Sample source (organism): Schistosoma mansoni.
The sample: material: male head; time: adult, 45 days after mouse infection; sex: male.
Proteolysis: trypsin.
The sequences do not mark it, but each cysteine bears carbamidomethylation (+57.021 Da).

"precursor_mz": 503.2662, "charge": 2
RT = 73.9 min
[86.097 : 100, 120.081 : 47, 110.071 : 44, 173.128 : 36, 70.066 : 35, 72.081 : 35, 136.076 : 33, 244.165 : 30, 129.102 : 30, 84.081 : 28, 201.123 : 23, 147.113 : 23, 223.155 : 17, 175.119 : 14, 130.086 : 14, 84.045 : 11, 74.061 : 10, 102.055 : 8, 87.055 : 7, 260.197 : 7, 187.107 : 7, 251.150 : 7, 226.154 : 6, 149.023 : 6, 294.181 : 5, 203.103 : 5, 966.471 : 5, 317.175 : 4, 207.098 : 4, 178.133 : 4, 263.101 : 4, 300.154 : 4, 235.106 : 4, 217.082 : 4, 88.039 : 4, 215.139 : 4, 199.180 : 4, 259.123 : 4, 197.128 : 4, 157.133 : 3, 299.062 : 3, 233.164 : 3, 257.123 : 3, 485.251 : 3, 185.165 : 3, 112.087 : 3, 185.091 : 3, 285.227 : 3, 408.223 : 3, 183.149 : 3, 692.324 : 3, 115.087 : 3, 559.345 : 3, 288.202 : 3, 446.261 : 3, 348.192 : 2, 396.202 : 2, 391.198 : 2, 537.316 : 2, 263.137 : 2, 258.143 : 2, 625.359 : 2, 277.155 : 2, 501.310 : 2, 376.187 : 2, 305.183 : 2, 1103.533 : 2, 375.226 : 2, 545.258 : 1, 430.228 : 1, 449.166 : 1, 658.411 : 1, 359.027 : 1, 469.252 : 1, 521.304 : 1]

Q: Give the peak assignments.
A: y1 +K at 147.113, y2 +P at 244.165, y4 +AD at 430.228, y5 +D at 545.258, y6 +F at 692.324, b2 +SL at 201.123, y1-H2O at 129.102, y1-NH3 at 130.086, y2-H2O at 226.154, a2 at 173.128, FD-CO internal at 235.106, FD internal at 263.101, IFD internal at 376.187, FDAD internal at 449.166, imm. P at 70.066, imm. K-NH3 at 84.081, imm. L/I at 86.097, imm. D at 88.039, imm. F at 120.081

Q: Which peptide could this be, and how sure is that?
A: {"SLIFDADPK": "very high"}

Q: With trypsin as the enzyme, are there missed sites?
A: No.

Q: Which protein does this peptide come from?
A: WD-repeat protein, putative (A0A3Q0KHR2), residues 19 to 27.

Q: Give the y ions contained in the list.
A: y1, y2, y4, y5 and y6.

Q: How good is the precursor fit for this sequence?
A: That is an error of 0.0 ppm, since the calculated m/z is 503.2662.